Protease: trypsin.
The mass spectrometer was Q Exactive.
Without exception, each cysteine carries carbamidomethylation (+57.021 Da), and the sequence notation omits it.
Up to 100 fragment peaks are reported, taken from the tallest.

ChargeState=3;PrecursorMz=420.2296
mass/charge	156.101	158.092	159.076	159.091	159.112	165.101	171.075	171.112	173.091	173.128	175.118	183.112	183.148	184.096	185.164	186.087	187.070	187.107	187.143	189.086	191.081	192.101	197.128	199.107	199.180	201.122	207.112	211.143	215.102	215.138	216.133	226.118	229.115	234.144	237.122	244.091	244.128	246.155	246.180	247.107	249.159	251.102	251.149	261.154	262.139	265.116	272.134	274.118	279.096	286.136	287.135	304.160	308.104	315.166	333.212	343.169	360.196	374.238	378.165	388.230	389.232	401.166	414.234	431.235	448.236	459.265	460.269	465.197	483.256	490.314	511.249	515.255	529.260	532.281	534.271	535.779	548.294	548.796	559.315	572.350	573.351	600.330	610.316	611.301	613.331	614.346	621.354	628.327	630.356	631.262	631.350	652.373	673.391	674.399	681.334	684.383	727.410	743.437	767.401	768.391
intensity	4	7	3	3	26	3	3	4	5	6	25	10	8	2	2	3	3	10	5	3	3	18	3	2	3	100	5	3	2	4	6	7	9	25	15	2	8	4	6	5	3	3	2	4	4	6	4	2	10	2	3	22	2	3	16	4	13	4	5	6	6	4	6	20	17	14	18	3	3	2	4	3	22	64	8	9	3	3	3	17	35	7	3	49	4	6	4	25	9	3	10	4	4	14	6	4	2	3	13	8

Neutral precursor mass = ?
M = (m/z − 1.00728) × 3 = 1257.667 Da.

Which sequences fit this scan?
1. KDAVDVVTANAR (very high)

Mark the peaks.
158.092: y_1-17; 175.118: y_1; 199.107: b_4-17^2; 216.133: a_2; 226.118: b_2-18; 244.128: b_2; 246.155: y_2; 286.136: int DAV; 287.135: int TAN; 315.166: b_3; 343.169: y_3-17; 360.196: y_3; 401.166: int DAVD; 414.234: b_4; 431.235: y_4; 511.249: b_5-18; 515.255: y_5-17; 529.260: b_5; 532.281: y_5; 534.271: b_11-17^2; 600.330: a_6; 610.316: b_6-18; 611.301: b_6-17; 628.327: b_6; 631.350: y_6